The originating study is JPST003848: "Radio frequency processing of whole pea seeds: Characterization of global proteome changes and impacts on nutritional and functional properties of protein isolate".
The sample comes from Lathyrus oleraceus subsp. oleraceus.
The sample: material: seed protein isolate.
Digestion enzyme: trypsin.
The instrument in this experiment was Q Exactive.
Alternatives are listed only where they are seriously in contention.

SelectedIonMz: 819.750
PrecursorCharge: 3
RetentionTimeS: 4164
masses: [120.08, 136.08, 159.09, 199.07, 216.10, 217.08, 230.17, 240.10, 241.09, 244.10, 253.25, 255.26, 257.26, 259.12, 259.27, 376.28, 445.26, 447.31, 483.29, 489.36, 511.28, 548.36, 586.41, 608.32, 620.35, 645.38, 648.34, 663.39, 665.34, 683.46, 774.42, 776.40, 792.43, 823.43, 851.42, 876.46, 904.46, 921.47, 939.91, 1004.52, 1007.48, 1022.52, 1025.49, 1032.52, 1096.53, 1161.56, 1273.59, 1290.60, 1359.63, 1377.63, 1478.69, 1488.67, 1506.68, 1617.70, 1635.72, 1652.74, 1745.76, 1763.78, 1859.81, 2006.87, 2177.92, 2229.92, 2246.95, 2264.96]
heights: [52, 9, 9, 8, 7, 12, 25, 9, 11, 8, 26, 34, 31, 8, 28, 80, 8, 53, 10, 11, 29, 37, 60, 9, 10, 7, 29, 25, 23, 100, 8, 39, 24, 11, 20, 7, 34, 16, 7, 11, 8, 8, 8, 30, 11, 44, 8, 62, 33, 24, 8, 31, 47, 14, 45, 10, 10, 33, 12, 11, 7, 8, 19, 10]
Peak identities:
| m/z | ion |
|---|---|
| 136.08 | immonium Y |
| 159.09 | immonium W |
| 230.17 | tag ion |
| 376.28 | y1 |
| 445.26 | b2 |
| 489.36 | y2 |
| 586.41 | y3 |
| 608.32 | b3 |
| 665.34 | b4 |
| 683.46 | y4 |
| 823.43 | a5 |
| 851.42 | b5 |
| 1007.48 | b7-H2O |
| 1025.49 | b7 |
| 1096.53 | b8 |
Proposed peptide: (tmt)-NTYGWSSALDGDDYPPLK(tmt) (0.99)
Formula: C106[13C]8H167N23[15N]2O35 | Bonds covered: 10 of 17 | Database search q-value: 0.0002 | Observed mass: 2456.228 Da
Probably mixed in: (tmt)-SGHHQQQEESEEQNEGNSVLSGFSSEFLAQTFNTEEDTAK(tmt) [z=6] - y2 447.31, b3 511.28, y3 548.36, b4 648.34, y4 663.39, b5 776.40, y5 792.43, b6 904.46, y6 921.47, y7 1022.52, b7 1032.52, b8 1161.56, b9 1290.60, b10 1377.63, b11 1506.68, b12 1635.72, b13 1763.78, b15 2006.87, b17 2177.92, b18 2264.96